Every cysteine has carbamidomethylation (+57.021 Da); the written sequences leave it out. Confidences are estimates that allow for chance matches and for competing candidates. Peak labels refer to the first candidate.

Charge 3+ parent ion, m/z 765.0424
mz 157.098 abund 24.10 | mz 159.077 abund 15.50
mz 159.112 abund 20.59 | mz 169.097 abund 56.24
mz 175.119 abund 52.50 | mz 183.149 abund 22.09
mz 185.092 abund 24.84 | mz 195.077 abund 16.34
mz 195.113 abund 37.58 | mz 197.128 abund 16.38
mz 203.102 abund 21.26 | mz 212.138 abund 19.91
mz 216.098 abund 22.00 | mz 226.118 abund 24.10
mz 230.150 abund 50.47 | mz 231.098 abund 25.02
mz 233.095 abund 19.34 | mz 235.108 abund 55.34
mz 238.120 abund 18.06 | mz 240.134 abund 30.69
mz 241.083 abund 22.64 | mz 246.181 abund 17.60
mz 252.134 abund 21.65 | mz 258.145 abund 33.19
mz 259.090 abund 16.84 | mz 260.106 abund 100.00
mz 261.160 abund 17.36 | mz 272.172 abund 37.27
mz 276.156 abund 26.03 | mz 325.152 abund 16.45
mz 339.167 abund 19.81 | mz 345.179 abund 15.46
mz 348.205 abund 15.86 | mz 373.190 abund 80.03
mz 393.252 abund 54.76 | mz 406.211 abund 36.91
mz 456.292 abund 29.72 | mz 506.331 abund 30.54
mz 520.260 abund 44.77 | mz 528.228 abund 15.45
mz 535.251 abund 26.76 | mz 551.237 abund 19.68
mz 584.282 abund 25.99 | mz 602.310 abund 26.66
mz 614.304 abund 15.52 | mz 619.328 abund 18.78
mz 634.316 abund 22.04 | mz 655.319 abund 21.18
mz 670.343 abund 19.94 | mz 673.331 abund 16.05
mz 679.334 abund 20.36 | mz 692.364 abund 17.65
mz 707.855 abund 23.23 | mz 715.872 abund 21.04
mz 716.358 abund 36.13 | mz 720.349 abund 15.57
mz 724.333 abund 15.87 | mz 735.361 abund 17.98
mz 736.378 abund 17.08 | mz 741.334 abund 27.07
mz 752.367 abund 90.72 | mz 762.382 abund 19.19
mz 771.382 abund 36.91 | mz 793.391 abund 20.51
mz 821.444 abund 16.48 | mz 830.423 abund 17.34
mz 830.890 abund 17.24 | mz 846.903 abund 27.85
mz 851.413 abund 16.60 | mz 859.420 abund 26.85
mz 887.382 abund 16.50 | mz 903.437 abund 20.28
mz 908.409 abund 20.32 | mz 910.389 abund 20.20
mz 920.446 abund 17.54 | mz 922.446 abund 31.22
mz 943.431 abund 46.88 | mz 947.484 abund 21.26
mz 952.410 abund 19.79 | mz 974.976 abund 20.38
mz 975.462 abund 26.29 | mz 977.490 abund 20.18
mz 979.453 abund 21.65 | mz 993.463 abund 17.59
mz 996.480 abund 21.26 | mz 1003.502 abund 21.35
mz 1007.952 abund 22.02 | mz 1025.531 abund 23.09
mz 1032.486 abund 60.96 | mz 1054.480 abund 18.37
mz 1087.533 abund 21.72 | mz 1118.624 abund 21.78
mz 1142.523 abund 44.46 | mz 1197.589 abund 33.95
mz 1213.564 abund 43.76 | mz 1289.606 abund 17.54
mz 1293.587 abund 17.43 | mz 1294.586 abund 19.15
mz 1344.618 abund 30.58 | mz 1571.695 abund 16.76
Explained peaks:
ion	m/z
b2-18	212.14
b2	230.15
y2	246.18
b5^2	258.15
b3	345.18
int(PLH)	348.21
y3	406.21
y4	535.25
b6	602.31
y13^2	741.33
y6	771.38
y8	943.43
y18^2	974.98
y19^2	1032.49
y20-18^2	1087.53
y10	1142.52
y11	1213.56
Interpretation: TKN[Deamidated]GLSPLHMAAQGDHVECVK
How sure: 95%
Modified residues: deamidation on N3; Elemental formula: C96H157N29O32S2; Error: +2.7 ppm; Share of listed intensity explained: 20%; Bonds covered: 12 of 20; Source protein: Ankyrin-2 (Ank2, Q8C8R3); Position in protein: 329-349; Species: Mus musculus; Observed mass: 2292.105 Da; Residues the ladder does not order: T1-K2, G4-L5, P7-L8, H9-M10, A12-Q13, G14-D15, H16-V17, V20-K21

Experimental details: The material is from Mus musculus. Recorded for this sample: strain: C57; material: sensorimotor cortex homogenate; treatment: alpha-synuclein preformed fibrils; time: 3 months post-injection; extract: phosphopeptide enrichment (PolyMAC). Protease used: trypsin. Measured on Orbitrap Fusion Lumos (HCD).